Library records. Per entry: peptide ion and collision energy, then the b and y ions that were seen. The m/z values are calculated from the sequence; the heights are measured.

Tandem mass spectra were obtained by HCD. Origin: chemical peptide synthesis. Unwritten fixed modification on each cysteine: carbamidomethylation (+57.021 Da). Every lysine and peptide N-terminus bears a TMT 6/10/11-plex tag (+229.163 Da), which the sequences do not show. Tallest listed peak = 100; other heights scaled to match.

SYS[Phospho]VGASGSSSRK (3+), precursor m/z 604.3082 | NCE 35
310.208 7 y3^2
317.202 23 b1
376.276 45 y1
397.240 5 y5^2
425.751 13 y6^2
469.267 14 y7^2
480.266 19 b2
504.785 10 y8^2
533.296 40 y9^2
582.830 100 y10^2
803.354 6 b5
937.526 5 y7
1065.585 6 y9

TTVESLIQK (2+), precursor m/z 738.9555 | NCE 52
331.218 100 b1
376.276 38 y1
432.266 95 b2
504.334 23 y2
531.334 35 b3
617.418 8 y3
660.377 65 b4
747.409 33 b5
817.534 2 y5
860.493 4 b6

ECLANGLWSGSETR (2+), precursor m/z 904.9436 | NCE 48
175.119 74 y1
276.167 66 y2
359.213 100 b1
405.209 4 y3
492.241 10 y4
519.243 99 b2
549.263 7 y5
632.328 35 b3
636.295 8 y6
703.365 28 b4
817.408 22 b5
822.374 4 y7
874.429 28 b6
935.458 1 y8
987.513 4 b7
992.480 3 y9
1106.522 1 y10

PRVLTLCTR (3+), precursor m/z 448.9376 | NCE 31
175.119 74 y1
242.166 70 b2^2
275.144 4 y4^2
276.167 16 y2
291.700 8 b3^2
348.242 9 b4^2
398.766 27 b5^2
436.197 52 y3
455.308 42 b6^2
535.323 52 b7^2
549.281 66 y4
585.847 41 b8^2
650.329 100 y5
763.413 36 y6
796.524 7 b5
862.482 27 y7
909.608 6 b6

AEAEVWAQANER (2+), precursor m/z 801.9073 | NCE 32
175.119 56 y1
301.207 38 b1
304.162 7 y2
418.204 7 y3
430.250 57 b2
489.242 14 y4
501.287 27 b3
617.300 13 y5
630.330 80 b4
688.337 26 y6
729.398 100 b5
874.417 48 y7
915.477 47 b6
973.485 44 y8
986.514 41 b7
1102.528 24 y9
1114.573 26 b8
1173.565 52 y10
1185.610 12 b9
1299.653 9 b10
1302.607 39 y11
1428.696 22 b11

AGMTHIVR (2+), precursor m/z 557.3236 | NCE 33
175.119 100 y1
274.187 10 y2
301.207 17 b1
364.192 94 b5^2
420.734 49 b6^2
470.268 28 b7^2
489.269 5 b3
524.330 7 y4
590.317 23 b4
625.378 5 y5
727.376 48 b5
813.440 29 y7
840.460 34 b6
939.528 33 b7

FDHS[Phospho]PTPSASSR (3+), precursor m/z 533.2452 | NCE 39
175.119 17 y1
262.151 2 y2
302.656 18 y6^2
315.166 13 b3^2
349.183 4 y3
377.239 3 b1
398.665 11 b4^2
401.706 1 y8^2
420.220 9 y4
492.266 39 b2
507.252 19 y5
604.305 100 y6
629.324 9 b3
705.353 9 y7
802.405 12 y8

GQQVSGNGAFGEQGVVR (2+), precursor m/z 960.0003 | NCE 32
175.119 75 y1
415.250 50 b2
543.309 100 b3
558.336 50 y5
642.377 75 b4
729.409 50 b5
900.474 25 b7
1028.532 25 b9
1277.623 75 y13
1361.665 25 b12